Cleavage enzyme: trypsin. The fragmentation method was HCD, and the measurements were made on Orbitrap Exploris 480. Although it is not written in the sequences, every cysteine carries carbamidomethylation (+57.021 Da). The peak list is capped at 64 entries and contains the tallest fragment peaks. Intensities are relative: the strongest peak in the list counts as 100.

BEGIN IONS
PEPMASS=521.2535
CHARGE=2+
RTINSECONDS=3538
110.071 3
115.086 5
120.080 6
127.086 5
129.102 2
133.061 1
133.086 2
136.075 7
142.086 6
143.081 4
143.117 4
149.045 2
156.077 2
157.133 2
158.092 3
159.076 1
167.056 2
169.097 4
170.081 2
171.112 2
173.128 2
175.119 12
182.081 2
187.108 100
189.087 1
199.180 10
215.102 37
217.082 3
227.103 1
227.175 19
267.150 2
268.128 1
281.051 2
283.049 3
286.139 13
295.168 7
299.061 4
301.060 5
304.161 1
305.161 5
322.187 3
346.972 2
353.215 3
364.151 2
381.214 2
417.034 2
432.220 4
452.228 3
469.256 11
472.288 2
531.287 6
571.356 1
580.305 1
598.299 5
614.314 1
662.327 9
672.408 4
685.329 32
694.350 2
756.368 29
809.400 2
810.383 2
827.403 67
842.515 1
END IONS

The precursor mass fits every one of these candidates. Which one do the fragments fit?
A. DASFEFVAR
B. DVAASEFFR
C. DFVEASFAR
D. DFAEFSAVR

Option B. b and y ions matched in the spectrum: 1 for A, 9 for B, 1 for C and 1 for D.

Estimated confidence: 99%
Labelled peaks:
* 175.119 = y1
* 322.187 = y2
* 469.256 = y3
* 598.299 = y4
* 685.329 = y5
* 756.368 = y6
* 827.403 = y7
* 215.102 = b2
* 286.139 = b3
* 158.092 = y1-NH3
* 305.161 = y2-NH3
* 452.228 = y3-NH3
* 809.400 = y7-H2O
* 810.383 = y7-NH3
* 268.128 = b3-H2O
* 187.108 = a2
* 115.086 = int(AA-CO)
* 143.081 = int(AA)
* 143.117 = int(VA-CO)
* 159.076 = int(AS)
* 171.112 = int(VA)
* 189.087 = int(SE-CO)
* 217.082 = int(SE)
* 364.151 = int(SEF)
* 120.080 = F immonium